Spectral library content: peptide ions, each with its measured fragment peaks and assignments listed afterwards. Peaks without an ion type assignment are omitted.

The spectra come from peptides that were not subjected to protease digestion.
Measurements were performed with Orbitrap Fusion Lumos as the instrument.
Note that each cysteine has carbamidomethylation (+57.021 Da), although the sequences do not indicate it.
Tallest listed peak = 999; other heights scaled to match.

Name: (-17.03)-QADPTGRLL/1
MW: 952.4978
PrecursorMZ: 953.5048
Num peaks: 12
171.1120 21 internal PT-CO
199.1070 14 internal PT
245.1836 11 y2
395.1535 21 b4
412.2291 52 internal PTGR
478.1907 23 b5-H2O
496.2029 28 b5
525.3133 24 internal PTGRL
638.3970 33 y6-H2O
639.3791 44 y6-NH3
656.4071 999 y6
709.3266 57 b7
Confidence in the match: 98%

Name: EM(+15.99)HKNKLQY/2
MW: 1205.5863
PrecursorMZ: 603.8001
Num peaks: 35
110.0711 35 immonium H
136.0755 27 immonium Y
213.0862 25 b2-CH4SO
259.0737 31 b2-H2O
277.0841 33 b2
292.1280 117 y2-H2O
293.1122 118 y2-NH3
310.1385 77 y2
350.1443 28 b3-CH4SO
396.1321 26 b3-H2O
414.1427 26 b3
423.2214 19 y3
449.2345 50 b7^2
457.2475 27 y7-NH3^2
524.2271 27 b4-H2O
551.3174 34 y4
638.2667 21 b5-H2O
665.3600 82 y5
720.3748 23 b6-CH4SO
766.3648 52 b6-H2O
776.4307 19 y6-NH3
784.3755 43 b6
793.4539 129 y6
833.4614 51 b7-CH4SO
879.4484 207 b7-H2O
897.4591 84 b7
913.4901 30 y7-NH3
930.5128 420 y7
961.5164 148 b8-CH4SO
1007.5051 235 b8-H2O
1008.4896 42 b8-NH3
1013.5476 37 y8-CH4SO
1025.5109 290 b8
1077.5470 98 y8
1206.5892 999 prec
Confidence in the match: 99%

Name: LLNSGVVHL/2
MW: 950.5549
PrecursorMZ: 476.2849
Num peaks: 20
110.0711 230 immonium H
199.1799 929 a2
200.1384 44 internal LN-CO
202.0818 67 internal NS
227.1748 218 b2
228.1338 49 internal LN
237.1335 61 internal VH
244.1290 39 internal SGV
251.1493 63 y2-H2O
259.1032 56 internal NSG
269.1598 603 y2
358.1705 140 internal NSGV
368.2281 279 y3
524.3155 152 y5
611.3521 285 y6
707.3814 123 y7-H2O
708.3618 143 y7-NH3
725.3925 999 y7
821.4548 50 y8-NH3
838.4759 257 y8
Confidence in the match: 99%

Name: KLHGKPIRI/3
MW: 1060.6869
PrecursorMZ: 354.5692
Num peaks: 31
110.0712 242 immonium H
167.0924 21 internal HG-CO
183.1488 58 internal PI-CO
186.1233 71 internal GK
195.0872 117 internal HG
211.1438 26 internal PI
223.1548 72 internal LH-CO
224.1752 14 b2-H2O
251.1495 238 internal LH
271.1758 44 y2-NH3
288.2022 119 y2
308.1707 55 internal LHG
323.1814 107 internal HGK
361.2336 21 b3-H2O
362.2169 56 b3-NH3
367.2444 39 internal PIR
379.2445 25 b3
401.2859 214 y3
418.2540 14 b4-H2O
419.2378 20 b4-NH3
436.2652 64 b4
481.3116 60 y4-NH3
498.3386 999 y4
547.3350 110 b5-NH3
564.3600 27 b5
626.4340 69 y5
666.4283 28 y6-NH3
683.4549 433 y6
803.4912 40 y7-NH3
820.5140 430 y7
933.5963 52 y8
Confidence in the match: 99%